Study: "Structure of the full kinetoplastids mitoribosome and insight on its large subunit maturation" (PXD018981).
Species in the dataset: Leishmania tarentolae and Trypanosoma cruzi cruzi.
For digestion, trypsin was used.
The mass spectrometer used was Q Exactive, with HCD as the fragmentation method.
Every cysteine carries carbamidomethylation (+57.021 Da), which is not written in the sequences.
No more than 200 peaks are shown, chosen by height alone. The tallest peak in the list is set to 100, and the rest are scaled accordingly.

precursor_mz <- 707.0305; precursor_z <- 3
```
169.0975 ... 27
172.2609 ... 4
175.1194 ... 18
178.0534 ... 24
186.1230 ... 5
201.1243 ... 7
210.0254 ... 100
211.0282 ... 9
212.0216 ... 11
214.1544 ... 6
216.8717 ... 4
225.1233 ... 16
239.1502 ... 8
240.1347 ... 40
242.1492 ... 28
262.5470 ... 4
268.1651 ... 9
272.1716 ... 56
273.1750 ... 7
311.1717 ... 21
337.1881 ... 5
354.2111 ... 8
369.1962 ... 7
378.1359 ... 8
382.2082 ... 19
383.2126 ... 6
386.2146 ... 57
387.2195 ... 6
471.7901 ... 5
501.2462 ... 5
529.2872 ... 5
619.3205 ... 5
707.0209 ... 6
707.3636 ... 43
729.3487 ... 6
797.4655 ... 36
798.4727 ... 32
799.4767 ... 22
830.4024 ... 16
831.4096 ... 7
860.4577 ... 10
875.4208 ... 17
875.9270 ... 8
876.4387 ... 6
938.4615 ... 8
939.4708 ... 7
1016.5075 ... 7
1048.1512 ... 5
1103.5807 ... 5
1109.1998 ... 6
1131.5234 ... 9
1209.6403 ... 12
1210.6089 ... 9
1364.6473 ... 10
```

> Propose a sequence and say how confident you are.
1. LQKPAVVDHDSVTVEDPNR - 99%

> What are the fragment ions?
175.12 = y1, 386.21 = y3, 501.25 = y4, 729.35 = y6, 830.40 = y7, 1016.51 = y9, 1131.52 = y10, 875.42 = y16++, 242.15 = b2, 1103.58 = b10, 225.12 = b2-NH3, 214.15 = a2, 268.17 = internal-PAV, 354.21 = internal-QKP, 619.32 = internal-PAVVDH, 387.22 = y3 13C, 831.41 = y7 13C, 875.93 = y16++ 13C

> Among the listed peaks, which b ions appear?
b2 and b10.

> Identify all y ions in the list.
y1, y3, y4, y6, y7, y9, y10 and y16.

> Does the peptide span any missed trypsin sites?
There are none.